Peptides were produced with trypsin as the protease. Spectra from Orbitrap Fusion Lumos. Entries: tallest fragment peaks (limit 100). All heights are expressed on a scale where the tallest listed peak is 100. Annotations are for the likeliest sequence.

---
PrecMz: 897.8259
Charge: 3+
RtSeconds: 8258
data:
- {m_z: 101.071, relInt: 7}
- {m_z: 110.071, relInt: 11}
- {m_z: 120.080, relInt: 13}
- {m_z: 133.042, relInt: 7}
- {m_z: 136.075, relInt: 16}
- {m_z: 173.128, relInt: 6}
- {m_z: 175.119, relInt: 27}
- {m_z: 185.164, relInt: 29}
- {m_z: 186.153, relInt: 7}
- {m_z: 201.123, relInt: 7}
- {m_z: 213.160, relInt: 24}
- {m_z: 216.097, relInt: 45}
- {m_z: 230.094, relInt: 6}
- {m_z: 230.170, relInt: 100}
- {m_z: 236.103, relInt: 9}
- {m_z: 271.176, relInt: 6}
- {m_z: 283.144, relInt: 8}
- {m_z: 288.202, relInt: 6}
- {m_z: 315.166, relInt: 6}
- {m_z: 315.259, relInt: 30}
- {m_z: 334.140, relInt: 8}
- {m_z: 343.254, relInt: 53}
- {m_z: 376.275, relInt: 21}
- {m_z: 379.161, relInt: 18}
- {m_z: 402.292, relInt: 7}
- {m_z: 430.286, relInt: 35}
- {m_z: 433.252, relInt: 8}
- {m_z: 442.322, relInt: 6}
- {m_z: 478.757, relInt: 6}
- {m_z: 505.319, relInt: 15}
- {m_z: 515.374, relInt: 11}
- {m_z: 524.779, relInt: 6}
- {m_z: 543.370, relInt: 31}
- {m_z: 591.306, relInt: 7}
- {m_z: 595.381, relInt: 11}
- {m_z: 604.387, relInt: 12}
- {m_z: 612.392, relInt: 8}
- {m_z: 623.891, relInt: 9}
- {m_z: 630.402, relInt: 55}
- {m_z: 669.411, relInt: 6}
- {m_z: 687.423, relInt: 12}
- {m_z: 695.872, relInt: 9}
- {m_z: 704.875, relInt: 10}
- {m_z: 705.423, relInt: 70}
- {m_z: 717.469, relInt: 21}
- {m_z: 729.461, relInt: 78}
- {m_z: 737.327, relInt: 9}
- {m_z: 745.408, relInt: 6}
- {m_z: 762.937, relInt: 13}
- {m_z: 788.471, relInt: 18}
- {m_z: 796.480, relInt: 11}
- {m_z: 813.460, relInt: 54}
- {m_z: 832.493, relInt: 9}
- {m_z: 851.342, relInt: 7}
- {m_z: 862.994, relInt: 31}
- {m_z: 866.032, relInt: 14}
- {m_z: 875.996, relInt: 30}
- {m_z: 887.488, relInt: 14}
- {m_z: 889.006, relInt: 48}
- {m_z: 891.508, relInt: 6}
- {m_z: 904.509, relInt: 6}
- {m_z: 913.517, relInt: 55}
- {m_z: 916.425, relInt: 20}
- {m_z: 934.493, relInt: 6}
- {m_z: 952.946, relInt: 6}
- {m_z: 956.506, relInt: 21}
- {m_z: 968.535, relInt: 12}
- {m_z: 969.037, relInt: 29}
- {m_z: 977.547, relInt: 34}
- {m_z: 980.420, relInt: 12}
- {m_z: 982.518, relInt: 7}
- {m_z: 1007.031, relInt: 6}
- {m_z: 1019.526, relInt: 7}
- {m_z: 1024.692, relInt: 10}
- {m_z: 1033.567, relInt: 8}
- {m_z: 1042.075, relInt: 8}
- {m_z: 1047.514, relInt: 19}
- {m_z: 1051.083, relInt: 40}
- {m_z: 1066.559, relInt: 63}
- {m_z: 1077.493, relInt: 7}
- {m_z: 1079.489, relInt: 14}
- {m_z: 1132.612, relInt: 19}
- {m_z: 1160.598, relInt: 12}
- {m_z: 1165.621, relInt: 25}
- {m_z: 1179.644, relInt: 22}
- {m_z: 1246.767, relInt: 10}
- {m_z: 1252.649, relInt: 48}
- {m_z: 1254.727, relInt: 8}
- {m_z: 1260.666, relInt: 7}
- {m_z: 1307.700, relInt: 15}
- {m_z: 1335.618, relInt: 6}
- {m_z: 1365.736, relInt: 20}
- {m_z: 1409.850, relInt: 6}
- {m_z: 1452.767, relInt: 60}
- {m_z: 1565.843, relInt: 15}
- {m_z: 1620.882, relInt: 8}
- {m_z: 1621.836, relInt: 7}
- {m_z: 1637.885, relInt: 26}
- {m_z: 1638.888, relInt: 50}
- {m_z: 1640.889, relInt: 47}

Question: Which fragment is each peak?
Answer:
ion	m/z
y1 +K(tmt)	376.28
y2 +E	505.32
y3 +V	604.39
y4 +L	717.47
y5 +D	832.49
y6^2+ +K(tmt)	595.38
y7 +G	1246.77
y7^2+	623.89
y8 +Y	1409.85
y8^2+	705.42
y9^2+ +D	762.94
y10^2+ +T	813.46
y11^2+ +V	862.99
y12^2+ +T	913.52
y13^2+ +Q	977.55
y14^2+ +F	1051.08
y15^2+ +Y	1132.61
b2 +LV	213.16
b9	1066.56
y12-18^2+	904.51
y13-18^2+	968.54
y13-17^2+	969.04
y14-18^2+	1042.08
a2	185.16
int VSQ	315.17
int SQY	379.16
imm. Q	101.07
imm. F	120.08
imm. Y	136.08
intact tag	230.17

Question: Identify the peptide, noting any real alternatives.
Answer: LVSQYFQTVTDYGK(tmt)DLVEK(tmt) - 99%

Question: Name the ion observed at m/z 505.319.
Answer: That's y2 at m/z 505.319, in other words the last 2 residues (EK), charge 1+.

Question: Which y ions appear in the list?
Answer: y1, y2, y3, y4, y5, y6, y7, y8, y9, y10, y11, y12, y13, y14 and y15.

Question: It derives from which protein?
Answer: Apolipoprotein A-II (APOA2, A0ABI7XX38), residues 33 to 51.

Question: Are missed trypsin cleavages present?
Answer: Cleavage did not occur after K14; the total is 1.